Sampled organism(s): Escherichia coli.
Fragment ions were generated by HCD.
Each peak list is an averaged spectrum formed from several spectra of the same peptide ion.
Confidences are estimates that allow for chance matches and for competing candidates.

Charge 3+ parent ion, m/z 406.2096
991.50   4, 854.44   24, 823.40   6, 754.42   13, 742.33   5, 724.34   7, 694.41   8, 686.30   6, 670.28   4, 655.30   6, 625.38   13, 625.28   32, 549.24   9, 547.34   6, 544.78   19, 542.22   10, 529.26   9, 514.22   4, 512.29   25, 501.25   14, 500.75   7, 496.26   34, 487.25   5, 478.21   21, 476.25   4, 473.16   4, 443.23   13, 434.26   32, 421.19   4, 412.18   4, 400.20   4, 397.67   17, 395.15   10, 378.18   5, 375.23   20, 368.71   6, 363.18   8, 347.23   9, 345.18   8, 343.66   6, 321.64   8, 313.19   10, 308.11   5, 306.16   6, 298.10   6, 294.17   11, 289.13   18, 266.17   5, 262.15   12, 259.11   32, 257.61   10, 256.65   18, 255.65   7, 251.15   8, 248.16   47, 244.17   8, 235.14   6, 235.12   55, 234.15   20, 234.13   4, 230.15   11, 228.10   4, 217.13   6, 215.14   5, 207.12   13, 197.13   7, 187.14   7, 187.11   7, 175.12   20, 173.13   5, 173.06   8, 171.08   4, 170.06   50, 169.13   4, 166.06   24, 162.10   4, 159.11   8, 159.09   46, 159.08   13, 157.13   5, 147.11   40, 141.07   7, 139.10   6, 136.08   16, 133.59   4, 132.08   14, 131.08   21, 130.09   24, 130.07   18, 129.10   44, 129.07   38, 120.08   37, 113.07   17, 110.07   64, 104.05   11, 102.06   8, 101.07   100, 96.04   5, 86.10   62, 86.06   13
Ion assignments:
| m/z | ion |
|---|---|
| 147.11 | y1 +K |
| 248.16 | y2 +T |
| 347.23 | y3 +V |
| 434.26 | y4 +S |
| 547.34 | y5 +L |
| 694.41 | y6 +F |
| 854.44 | y7 +C[+57.0215] |
| 991.50 | y8 +H |
| 496.26 | y8^2+ |
| 544.78 | y9^2+ +P |
| 129.07 | b2 +GA |
| 670.28 | b6 |
| 129.10 | y1-18 |
| 130.09 | y1-17 |
| 230.15 | y2-18 |
| 487.25 | y8-18^2+ |
| 101.07 | a2 |
| 306.16 | internal-APH |
| 395.15 | internal-PHC[+57.0215] |
| 421.19 | internal-C[+57.0215]FL |
| 542.22 | internal-PHC[+57.0215]F |
| 655.30 | internal-PHC[+57.0215]FL |
| 742.33 | internal-PHC[+57.0215]FLS |
| 86.10 | immonium L/I |
| 110.07 | immonium H |
| 120.08 | immonium F |
Possible peptides:
* GAPHC[+57.0215]FLSVTK (very high, 99%)
Calculated mass: 1215.6070 Da
Matched intensity: 42%
Protein match: Phospho-2-dehydro-3-deoxyheptonate aldolase, Phe-sensitive (aroG, P0AB91)
Position in protein: 204-214
Residues the ladder does not order: G1-A2